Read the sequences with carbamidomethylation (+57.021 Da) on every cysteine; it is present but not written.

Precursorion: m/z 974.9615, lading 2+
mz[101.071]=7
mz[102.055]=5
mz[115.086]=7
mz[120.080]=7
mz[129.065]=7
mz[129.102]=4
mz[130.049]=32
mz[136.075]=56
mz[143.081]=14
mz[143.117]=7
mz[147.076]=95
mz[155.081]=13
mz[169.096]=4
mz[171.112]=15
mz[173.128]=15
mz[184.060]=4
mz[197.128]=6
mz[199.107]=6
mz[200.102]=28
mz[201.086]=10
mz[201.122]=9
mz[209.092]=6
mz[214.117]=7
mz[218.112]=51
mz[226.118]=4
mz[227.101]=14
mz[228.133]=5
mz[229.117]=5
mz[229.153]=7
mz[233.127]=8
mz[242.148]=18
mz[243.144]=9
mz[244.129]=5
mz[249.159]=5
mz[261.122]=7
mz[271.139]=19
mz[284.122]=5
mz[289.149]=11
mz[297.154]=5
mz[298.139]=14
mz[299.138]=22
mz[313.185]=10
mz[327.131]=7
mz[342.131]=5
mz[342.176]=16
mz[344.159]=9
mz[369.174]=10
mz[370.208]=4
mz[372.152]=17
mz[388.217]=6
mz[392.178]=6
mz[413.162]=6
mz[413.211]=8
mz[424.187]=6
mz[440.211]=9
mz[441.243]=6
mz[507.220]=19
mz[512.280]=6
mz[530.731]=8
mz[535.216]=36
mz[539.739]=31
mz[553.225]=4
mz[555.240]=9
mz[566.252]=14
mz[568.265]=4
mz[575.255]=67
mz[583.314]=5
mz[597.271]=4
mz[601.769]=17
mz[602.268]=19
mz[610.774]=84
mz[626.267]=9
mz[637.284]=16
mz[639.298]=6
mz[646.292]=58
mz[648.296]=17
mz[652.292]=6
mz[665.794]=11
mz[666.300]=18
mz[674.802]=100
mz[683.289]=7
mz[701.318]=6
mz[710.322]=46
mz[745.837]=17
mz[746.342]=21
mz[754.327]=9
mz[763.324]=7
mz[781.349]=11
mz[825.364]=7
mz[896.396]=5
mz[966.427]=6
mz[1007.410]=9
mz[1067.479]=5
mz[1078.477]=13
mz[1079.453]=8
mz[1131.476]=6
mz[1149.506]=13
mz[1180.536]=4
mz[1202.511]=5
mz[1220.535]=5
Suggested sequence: EPYYLDPEAAAAGAAAVAAQ [high]
Modifications: none
Formula: C87H129N21O30
Source protein: phosphoglycerate mutase (2,3-diphosphoglycerate-dependent) (DASC09_027150, A0AAV5QM16)
Measured neutral mass: 1947.908 Da
Specificity: one end was not made by the enzyme
Order not fixed by the main ion series: E1-P2, L5-A9, A12-A16
Identified fragments:
mz,ion
147.076,y(1)
218.112,y(2)
289.149,y(3)
388.217,y(4)
227.101,b(2)
553.225,b(4)
1078.477,b(9)
1149.506,b(10)
1220.535,b(11)
129.065,y(1)-H2O
130.049,y(1)-NH3
200.102,y(2)-H2O
201.086,y(2)-NH3
271.139,y(3)-H2O
370.208,y(4)-H2O
209.092,b(2)-H2O
372.152,b(3)-H2O
535.216,b(4)-H2O
648.296,b(5)-H2O
763.324,b(6)-H2O
102.055,a(1)
199.107,a(2)
214.117,AAA internal
242.148,AAV internal
298.139,PEA internal
313.185,AAAV internal
369.174,PEAA internal
392.178,YLD internal
413.162,DPEA internal
424.187,PYY internal
440.211,PEAAA internal
555.240,YYLD internal
652.292,PYYLD internal
101.071,imm. Q
136.075,imm. Y

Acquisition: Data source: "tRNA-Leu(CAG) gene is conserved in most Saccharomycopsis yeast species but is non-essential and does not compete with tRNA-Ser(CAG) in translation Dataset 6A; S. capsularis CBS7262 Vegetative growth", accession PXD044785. Organism(s): Saccharomycopsis capsularis. Sample details: strain: CBS7262; material: cells; time: vegetative growth, 3 days; medium: YPD agar. Proteins were cut into peptides with trypsin. Precursors were fragmented using HCD; instrument: Q Exactive.